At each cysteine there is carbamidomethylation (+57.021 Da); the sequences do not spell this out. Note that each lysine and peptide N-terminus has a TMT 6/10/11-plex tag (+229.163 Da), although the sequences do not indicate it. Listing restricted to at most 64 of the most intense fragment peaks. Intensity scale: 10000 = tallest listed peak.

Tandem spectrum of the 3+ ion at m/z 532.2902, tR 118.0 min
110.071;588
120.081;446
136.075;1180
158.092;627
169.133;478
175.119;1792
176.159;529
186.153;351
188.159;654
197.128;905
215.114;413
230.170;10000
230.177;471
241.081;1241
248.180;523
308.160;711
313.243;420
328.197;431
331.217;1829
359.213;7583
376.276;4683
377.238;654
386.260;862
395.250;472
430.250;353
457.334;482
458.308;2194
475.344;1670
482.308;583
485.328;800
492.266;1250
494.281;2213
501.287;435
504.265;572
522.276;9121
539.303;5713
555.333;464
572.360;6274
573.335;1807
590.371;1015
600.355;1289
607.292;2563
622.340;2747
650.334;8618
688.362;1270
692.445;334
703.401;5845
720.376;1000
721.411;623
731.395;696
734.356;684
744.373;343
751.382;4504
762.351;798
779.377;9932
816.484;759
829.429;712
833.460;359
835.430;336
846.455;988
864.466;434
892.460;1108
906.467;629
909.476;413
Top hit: EYQELMN(-nh3)VK 75%
Precursor neutral mass: 1593.849 Da
Peak annotations: 230.170 = whole tag | 779.377 = b_4 | 522.276 = b_2 | 650.334 = b_3 | 359.213 = b_1 | 572.360 = y_3 | 703.401 = y_4 | 376.276 = y_1 | 751.382 = a_4 | 622.340 = a_3 | 494.281 = a_2 | 331.217 = a_1 | 475.344 = y_2 | 136.075 = imm(Y) | 892.460 = b_5 | 762.351 = b_4-NH3 | 816.484 = y_5 | 504.265 = b_2-H2O | 457.334 = y_2-H2O | 555.333 = y_3-NH3 | 864.466 = a_5

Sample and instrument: Organism: Sus scrofa domesticus. Sample conditions: material: lung tissue; tmt mix: control and hydrogen sulfide inhalation lung samples; fraction: fraction 4. Digestion was done with trypsin. The spectra come from Orbitrap Fusion Lumos, and fragmentation was by HCD.